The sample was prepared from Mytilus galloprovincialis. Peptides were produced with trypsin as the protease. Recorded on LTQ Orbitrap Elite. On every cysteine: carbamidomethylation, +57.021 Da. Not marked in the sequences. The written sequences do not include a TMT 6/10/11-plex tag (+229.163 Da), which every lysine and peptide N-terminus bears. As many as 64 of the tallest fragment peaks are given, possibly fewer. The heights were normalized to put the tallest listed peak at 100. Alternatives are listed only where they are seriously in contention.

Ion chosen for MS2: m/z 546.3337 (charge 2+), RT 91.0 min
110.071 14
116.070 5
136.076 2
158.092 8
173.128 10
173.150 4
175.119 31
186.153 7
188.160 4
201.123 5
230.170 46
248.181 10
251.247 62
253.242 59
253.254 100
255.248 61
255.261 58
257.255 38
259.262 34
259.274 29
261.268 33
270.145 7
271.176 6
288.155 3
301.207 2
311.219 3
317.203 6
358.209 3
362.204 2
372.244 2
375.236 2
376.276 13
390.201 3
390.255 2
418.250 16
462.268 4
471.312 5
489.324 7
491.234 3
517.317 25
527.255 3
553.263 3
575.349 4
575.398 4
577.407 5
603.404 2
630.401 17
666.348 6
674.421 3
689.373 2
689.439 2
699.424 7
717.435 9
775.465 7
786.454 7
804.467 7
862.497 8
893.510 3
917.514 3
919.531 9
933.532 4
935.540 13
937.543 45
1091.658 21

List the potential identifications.
STVLSSLR (high, 99%)

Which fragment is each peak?
m/z 175.119: y1
m/z 375.236: y3
m/z 462.268: y4
m/z 575.349: y5
m/z 674.421: y6
m/z 775.465: y7
m/z 317.203: b1
m/z 418.250: b2
m/z 517.317: b3
m/z 630.401: b4
m/z 717.435: b5
m/z 804.467: b6
m/z 158.092: y1-NH3
m/z 271.176: y2-NH3
m/z 358.209: y3-NH3
m/z 699.424: b5-H2O
m/z 786.454: b6-H2O
m/z 390.255: a2
m/z 489.324: a3
m/z 689.439: a5
m/z 1091.658: precursor
m/z 230.170: tag ion

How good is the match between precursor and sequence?
Since the calculated m/z is 546.3347, the error works out to -1.9 ppm.

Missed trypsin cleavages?
None present.